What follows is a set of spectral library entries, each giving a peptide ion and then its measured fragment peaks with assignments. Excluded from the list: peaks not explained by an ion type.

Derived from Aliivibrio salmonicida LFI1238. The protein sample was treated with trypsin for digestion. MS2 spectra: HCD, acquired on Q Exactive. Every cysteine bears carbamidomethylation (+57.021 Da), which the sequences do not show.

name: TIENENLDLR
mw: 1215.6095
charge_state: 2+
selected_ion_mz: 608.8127
data:
- mz: 84.045
  intensity: 7
  annotation: "immonium E-18"
- mz: 86.097
  intensity: 28
  annotation: "immonium L/I"
- mz: 102.055
  intensity: 7
  annotation: "immonium E"
- mz: 175.119
  intensity: 8
  annotation: "y1"
- mz: 187.144
  intensity: 100
  annotation: "a2"
- mz: 197.128
  intensity: 4
  annotation: "b2-18"
- mz: 215.139
  intensity: 20
  annotation: "b2"
- mz: 226.082
  intensity: 3
  annotation: "int EN-18"
- mz: 243.133
  intensity: 3
  annotation: "int IE"
- mz: 244.092
  intensity: 3
  annotation: "int EN"
- mz: 288.203
  intensity: 26
  annotation: "y2"
- mz: 403.229
  intensity: 4
  annotation: "y3"
- mz: 630.357
  intensity: 5
  annotation: "y5"
- mz: 759.399
  intensity: 3
  annotation: "y6"
- mz: 873.442
  intensity: 6
  annotation: "y7"
- mz: 984.474
  intensity: 3
  annotation: "y8-18"
- mz: 1002.484
  intensity: 12
  annotation: "y8"
Probability correct: 99%

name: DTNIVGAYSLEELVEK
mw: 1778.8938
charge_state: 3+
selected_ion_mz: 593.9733
data:
- mz: 129.102
  intensity: 33
  annotation: "y1-18"
- mz: 130.086
  intensity: 19
  annotation: "y1-17"
- mz: 136.076
  intensity: 100
  annotation: "immonium Y"
- mz: 147.113
  intensity: 28
  annotation: "y1"
- mz: 157.097
  intensity: 12
  annotation: "int VG"
- mz: 173.129
  intensity: 33
  annotation: "int SL-28"
- mz: 183.113
  intensity: 12
  annotation: "int SL-18"
- mz: 189.087
  intensity: 26
  annotation: "a2"
- mz: 199.071
  intensity: 16
  annotation: "b2-18"
- mz: 200.139
  intensity: 24
  annotation: "int NI-28"
- mz: 201.124
  intensity: 23
  annotation: "int SL"
- mz: 215.139
  intensity: 22
  annotation: "int LE-28"
- mz: 217.082
  intensity: 21
  annotation: "b2"
- mz: 228.134
  intensity: 19
  annotation: "int NI"
- mz: 243.134
  intensity: 16
  annotation: "int LE"
- mz: 258.145
  intensity: 27
  annotation: "y2-18"
- mz: 259.093
  intensity: 13
  annotation: "int EE"
- mz: 276.156
  intensity: 26
  annotation: "y2"
- mz: 313.115
  intensity: 21
  annotation: "b3-18"
- mz: 331.125
  intensity: 35
  annotation: "b3"
- mz: 372.176
  intensity: 21
  annotation: "int LEE"
- mz: 375.224
  intensity: 28
  annotation: "y3"
- mz: 444.209
  intensity: 17
  annotation: "b4"
- mz: 488.308
  intensity: 16
  annotation: "y4"
- mz: 617.352
  intensity: 25
  annotation: "y5"
- mz: 746.394
  intensity: 45
  annotation: "y6"
- mz: 859.478
  intensity: 18
  annotation: "y7"
- mz: 946.509
  intensity: 24
  annotation: "y8"
Probability correct: 99%

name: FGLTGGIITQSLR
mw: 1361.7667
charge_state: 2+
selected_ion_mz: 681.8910
data:
- mz: 120.081
  intensity: 100
  annotation: "immonium F"
- mz: 175.119
  intensity: 41
  annotation: "y1"
- mz: 177.102
  intensity: 18
  annotation: "a2"
- mz: 187.144
  intensity: 13
  annotation: "int LT-28"
- mz: 199.180
  intensity: 68
  annotation: "int II-28"
- mz: 205.097
  intensity: 78
  annotation: "b2"
- mz: 215.139
  intensity: 25
  annotation: "int LT"
- mz: 216.098
  intensity: 17
  annotation: "int QS"
- mz: 227.175
  intensity: 22
  annotation: "int II"
- mz: 228.134
  intensity: 19
  annotation: "int GGI"
- mz: 254.149
  intensity: 16
  annotation: "int GLT-18"
- mz: 272.160
  intensity: 18
  annotation: "int GLT"
- mz: 318.181
  intensity: 23
  annotation: "b3"
- mz: 329.182
  intensity: 14
  annotation: "int QSL"
- mz: 375.235
  intensity: 13
  annotation: "y3"
- mz: 401.220
  intensity: 11
  annotation: "b4-18"
- mz: 419.228
  intensity: 12
  annotation: "b4"
- mz: 503.293
  intensity: 14
  annotation: "y4"
- mz: 604.341
  intensity: 56
  annotation: "y5"
- mz: 717.424
  intensity: 82
  annotation: "y6"
- mz: 830.508
  intensity: 19
  annotation: "y7"
- mz: 887.529
  intensity: 36
  annotation: "y8"
- mz: 944.551
  intensity: 86
  annotation: "y9"
- mz: 1045.599
  intensity: 54
  annotation: "y10"
Probability correct: 99%